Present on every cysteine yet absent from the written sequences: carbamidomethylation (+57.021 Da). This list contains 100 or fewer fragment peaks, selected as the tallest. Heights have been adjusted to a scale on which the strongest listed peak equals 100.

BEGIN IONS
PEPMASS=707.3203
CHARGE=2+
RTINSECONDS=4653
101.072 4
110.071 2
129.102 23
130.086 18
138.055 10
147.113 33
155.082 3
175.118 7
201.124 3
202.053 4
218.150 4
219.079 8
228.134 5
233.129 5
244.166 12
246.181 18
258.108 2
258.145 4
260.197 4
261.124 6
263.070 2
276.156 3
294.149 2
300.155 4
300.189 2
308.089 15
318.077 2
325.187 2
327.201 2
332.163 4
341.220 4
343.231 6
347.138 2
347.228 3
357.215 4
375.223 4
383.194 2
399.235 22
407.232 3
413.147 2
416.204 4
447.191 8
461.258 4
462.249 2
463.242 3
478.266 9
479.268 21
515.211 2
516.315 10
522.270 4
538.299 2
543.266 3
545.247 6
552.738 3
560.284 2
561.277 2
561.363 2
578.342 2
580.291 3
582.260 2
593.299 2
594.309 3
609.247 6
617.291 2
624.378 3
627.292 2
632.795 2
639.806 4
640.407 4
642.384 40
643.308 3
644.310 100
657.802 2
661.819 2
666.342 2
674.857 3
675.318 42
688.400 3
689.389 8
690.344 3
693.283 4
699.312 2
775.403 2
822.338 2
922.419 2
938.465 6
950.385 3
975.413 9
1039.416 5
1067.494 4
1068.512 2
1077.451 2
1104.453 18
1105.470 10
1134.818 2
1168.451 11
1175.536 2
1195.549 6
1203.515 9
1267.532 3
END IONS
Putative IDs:
1. AM(ox)QEYREDEVK, 0.99
Monoisotopic mass: 1412.6242 Da; Mass error: +1.3 ppm; Matched intensity: 32%; Cleavages seen: 7 of 10; Source protein: Heterogeneous nuclear ribonucleoprotein U-like protein 1 (hnrnpul1l, A0A8M1RF06); Order taken from the database: A1-M2, R6-D8
Assigned peaks: 101.07 -> immonium Q, 129.10 -> y1-H2O, 130.09 -> y1-NH3, 147.11 -> y1, 155.08 -> b2-CH4SO, 219.08 -> b2, 246.18 -> y2, 347.14 -> b3, 357.22 -> y3-H2O, 375.22 -> y3, 675.32 -> prec-CH4SO^2, 775.40 -> y6, 938.47 -> y7, 975.41 -> b8-CH4SO, 1039.42 -> b8, 1067.49 -> y8, 1104.45 -> b9-CH4SO, 1168.45 -> b9, 1195.55 -> y9, 1267.53 -> b10

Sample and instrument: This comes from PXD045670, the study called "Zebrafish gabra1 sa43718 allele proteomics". Material from Danio rerio was analysed. Sample details: material: whole brain homogenate. Proteins were digested with trypsin. Source instrument: Q Exactive.